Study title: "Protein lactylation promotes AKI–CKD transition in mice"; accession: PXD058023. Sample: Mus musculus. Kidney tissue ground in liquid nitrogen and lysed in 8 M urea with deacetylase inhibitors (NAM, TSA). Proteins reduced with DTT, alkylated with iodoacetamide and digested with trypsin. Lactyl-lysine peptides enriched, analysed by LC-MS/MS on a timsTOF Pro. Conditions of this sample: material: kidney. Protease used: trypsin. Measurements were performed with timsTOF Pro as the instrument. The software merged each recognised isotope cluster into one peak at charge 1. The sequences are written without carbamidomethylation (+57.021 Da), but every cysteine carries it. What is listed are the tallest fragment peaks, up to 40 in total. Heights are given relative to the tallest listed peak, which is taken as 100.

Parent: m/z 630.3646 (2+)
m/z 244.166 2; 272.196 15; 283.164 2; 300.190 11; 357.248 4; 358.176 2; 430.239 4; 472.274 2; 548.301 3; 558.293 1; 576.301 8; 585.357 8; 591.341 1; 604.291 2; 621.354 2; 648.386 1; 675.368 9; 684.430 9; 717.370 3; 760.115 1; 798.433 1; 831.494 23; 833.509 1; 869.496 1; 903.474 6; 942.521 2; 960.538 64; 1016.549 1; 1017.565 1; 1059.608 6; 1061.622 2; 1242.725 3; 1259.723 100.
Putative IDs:
1. K[Lactyl]VEFVLDLPK, highly likely, 90%
Molecular formula: C60H98N12O17; Calculated monoisotopic mass: 1258.7173 Da; Matched intensity: 92%; Bonds covered: 8 of 9; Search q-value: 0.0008; From protein: Acyl-coenzyme A synthetase ACSM2, mitochondrial (Acsm2, Q8K0L3); Residues: 544-553; Taxon: Mus musculus; Neutral mass: 1258.715 Da; Order not fixed by the main ion series: P9-K10
Peaks accounted for:
244.166,y2
357.248,y3
472.274,y4
585.357,y5
684.430,y6
831.494,y7
960.538,y8
1059.608,y9
300.190,b2
576.301,b4
675.368,b5
903.474,b7
942.521,y8-H2O
283.164,b2-NH3
558.293,b4-H2O
548.301,b9-H2O^2
272.196,a2
621.354,p-H2O^2
1259.723,p